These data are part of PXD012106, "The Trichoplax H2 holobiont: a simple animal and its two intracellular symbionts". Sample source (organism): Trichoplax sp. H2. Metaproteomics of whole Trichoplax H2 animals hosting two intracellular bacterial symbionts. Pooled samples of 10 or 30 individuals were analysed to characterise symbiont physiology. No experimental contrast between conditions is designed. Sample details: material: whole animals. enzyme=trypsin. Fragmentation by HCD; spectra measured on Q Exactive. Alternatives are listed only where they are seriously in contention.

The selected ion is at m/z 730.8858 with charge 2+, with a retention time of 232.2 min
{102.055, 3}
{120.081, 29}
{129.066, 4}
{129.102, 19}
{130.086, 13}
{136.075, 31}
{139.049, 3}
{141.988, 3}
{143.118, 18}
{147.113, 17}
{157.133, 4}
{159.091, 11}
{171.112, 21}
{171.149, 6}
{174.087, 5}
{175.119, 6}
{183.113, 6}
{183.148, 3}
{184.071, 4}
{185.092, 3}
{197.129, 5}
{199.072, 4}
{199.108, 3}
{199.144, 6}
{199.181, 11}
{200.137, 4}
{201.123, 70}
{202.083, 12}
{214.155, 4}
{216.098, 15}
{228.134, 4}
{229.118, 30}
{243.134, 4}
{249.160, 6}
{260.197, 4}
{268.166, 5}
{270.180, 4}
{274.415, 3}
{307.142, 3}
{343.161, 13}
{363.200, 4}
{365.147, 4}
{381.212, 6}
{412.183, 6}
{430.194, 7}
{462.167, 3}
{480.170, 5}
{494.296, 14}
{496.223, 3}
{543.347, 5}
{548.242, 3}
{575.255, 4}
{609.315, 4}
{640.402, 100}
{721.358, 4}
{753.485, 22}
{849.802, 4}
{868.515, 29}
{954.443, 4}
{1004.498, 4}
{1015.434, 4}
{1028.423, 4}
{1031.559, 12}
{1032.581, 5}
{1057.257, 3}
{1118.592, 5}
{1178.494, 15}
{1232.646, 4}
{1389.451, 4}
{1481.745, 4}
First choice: DINSYDLPPSVIK
ID confidence: 99%
Modified residues: none
Precursor error: +0.8 ppm
Share of listed intensity explained: 61%
Bonds covered: 9 of 12
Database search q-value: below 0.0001
Protein: TraB domain-containing protein (TRIADDRAFT_56379, B3RXZ0)
Measured neutral mass: 1459.757 Da
Stretches of unproven order: D1-I2, P9-V11
Annotated peaks: [(129.10, "y1-H2O"), (130.09, "y1-NH3"), (136.08, "Y immonium"), (147.11, "y1"), (174.09, "int NS-CO"), (184.07, "int NS-H2O"), (185.09, "int PS"), (200.14, "int IN-CO"), (201.12, "a2"), (202.08, "int NS"), (228.13, "int IN"), (229.12, "b2"), (260.20, "y2"), (343.16, "b3"), (365.15, "int NSY"), (381.21, "int PPSV"), (412.18, "b4-H2O"), (430.19, "b4"), (480.17, "int NSYD"), (494.30, "int PPSVI"), (543.35, "y5"), (640.40, "y6"), (753.49, "y7"), (868.52, "y8"), (1118.59, "y10"), (1232.65, "y11")]